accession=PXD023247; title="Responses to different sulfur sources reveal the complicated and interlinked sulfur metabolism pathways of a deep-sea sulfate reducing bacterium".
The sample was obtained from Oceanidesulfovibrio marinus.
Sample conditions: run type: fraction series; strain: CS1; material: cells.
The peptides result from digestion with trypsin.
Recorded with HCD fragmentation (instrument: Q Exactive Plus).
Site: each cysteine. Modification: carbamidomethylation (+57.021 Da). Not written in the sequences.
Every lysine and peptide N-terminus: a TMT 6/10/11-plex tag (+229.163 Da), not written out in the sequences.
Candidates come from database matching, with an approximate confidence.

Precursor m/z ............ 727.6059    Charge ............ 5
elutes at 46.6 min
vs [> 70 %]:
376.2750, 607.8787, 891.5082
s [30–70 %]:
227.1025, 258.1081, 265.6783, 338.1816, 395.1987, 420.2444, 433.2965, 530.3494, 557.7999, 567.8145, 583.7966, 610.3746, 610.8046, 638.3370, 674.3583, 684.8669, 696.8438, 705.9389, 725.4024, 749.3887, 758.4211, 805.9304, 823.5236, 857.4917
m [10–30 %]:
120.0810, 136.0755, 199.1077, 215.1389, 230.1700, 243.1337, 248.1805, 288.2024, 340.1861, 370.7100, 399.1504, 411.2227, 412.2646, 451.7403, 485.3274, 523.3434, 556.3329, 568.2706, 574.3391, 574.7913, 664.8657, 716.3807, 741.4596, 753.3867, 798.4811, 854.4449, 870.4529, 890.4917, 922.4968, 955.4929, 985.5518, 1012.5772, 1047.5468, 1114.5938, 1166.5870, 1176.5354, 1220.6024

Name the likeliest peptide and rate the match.
GVVLSDGKPVANADLEIEFM[Oxidation]NHPPVPGK, probability 0.99

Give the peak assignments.
y1 = 376.2750, y2 = 433.2965, y3 = 530.3494, y3 2+ = 265.6783, y6 = 823.5236, y6 2+ = 412.2646, y10 2+ = 684.8669, y11 2+ = 749.3887, y12 2+ = 805.9304, y13 2+ = 870.4529, b3 = 485.3274, b7 = 857.4917, b8 2+ = 607.8787, b10 2+ = 705.9389, b11 2+ = 741.4596, b12 2+ = 798.4811, b14 2+ = 891.5082, b16 2+ = 1012.5772, int PVANAD = 568.2706, imm(F) = 120.0810, tag ion = 230.1700

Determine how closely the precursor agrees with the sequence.
We calculate m/z 727.6042, so the error is +2.4 ppm.